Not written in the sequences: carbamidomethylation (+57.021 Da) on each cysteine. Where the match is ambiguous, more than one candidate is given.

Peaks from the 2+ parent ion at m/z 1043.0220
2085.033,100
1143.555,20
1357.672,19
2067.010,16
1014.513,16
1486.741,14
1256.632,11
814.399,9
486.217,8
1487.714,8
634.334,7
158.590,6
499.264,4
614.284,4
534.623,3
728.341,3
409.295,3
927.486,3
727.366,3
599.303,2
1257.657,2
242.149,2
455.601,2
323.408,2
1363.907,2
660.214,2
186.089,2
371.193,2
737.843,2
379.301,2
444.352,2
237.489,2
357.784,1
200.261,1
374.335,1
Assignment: AGIEDIETLESLSLDQHSK
Certainty: 99%
Modified residues: none; From protein: PDZ domain-containing protein 8 (PDZD8, Q8NEN9); Protein's organism: Homo sapiens; Precursor neutral mass: 2084.029 Da; Residues whose order the peaks leave open: A1-I3, Q16-K19
What each peak is: b3 242.149; b4 371.193; b5 486.217; y4 499.264; b6 599.303; y5 614.284; y6 727.366; b7 728.341; y7 814.399; y8 927.486; y9 1014.513; y10 1143.555; y11 1256.632; y12 1357.672; y13 1486.741; parent 2085.033

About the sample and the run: The origin of the sample is Homo sapiens. Sample details: strain: HCT116; material: cells; treatment: DSP crosslinking; extract: immunoprecipitation, on-bead tryptic digest. Enzymatic digestion was performed using trypsin. These spectra were measured on Q Exactive Plus. Multiply charged fragments may be listed at their singly charged m/z, since the data were charge-deconvoluted.